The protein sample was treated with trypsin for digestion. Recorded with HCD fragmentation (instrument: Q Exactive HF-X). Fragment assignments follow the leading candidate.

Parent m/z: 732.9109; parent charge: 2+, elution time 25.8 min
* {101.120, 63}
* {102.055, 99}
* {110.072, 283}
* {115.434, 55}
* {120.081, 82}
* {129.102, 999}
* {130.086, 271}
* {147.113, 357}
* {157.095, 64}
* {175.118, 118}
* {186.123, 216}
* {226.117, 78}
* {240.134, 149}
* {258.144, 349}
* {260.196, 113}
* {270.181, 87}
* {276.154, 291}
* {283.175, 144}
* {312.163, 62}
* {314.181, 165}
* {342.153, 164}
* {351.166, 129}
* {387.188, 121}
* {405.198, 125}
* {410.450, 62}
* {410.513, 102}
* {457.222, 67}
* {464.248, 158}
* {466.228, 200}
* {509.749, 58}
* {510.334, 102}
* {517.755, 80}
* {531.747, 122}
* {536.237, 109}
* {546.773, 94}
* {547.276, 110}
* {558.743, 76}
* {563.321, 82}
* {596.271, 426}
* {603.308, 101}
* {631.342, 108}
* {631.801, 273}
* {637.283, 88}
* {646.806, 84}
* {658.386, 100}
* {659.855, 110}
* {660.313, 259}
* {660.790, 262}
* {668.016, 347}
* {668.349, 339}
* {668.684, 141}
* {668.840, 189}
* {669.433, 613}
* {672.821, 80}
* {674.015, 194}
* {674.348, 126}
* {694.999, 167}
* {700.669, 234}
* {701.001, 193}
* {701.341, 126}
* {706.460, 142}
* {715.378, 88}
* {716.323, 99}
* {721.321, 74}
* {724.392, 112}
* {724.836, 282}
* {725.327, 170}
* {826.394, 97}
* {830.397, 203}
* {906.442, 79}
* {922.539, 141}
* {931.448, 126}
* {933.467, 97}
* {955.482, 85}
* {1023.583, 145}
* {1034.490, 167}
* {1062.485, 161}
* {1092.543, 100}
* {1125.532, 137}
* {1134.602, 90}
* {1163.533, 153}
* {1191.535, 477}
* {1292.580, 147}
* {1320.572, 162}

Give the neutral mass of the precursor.
1463.807 Da, found by subtracting 1.00728 from the m/z and multiplying the difference by 2.

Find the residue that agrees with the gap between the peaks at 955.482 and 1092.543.
Between the peaks lies a gap of 137.061, matching histidine (H), for which the residue mass is 137.059.

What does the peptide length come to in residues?
The peptide is 13 residues long.

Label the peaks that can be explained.
129.102 -> y1-H2O; 147.113 -> y1; 110.072 -> imm(H); 130.086 -> y1-NH3; 186.123 -> b2; 314.181 -> b3; 1023.583 -> y9; 706.460 -> y6; 922.539 -> y8; 260.196 -> y2; 724.392 -> parent-NH3^2+; 547.276 -> b10^2+ isotope; 659.855 -> b12^2+; 631.342 -> y11-H2O^2+; 510.334 -> y4; 603.308 -> b11^2+; 1092.543 -> b10; 102.055 -> imm(E); 546.773 -> b10^2+; 1134.602 -> y10-NH3; 955.482 -> b9

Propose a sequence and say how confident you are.
GKQQTSEPVHILK (0.99)
Likely also present: FGHGRFQTMEEK/2 at m/z 733.85, with 276.154 -> y2; 342.153 -> b3; 405.198 -> y3; 536.237 -> y4; 637.283 -> y5; 931.448 -> b8; 1062.485 -> b9; 1125.532 -> y9; 1191.535 -> b10; 1320.572 -> b11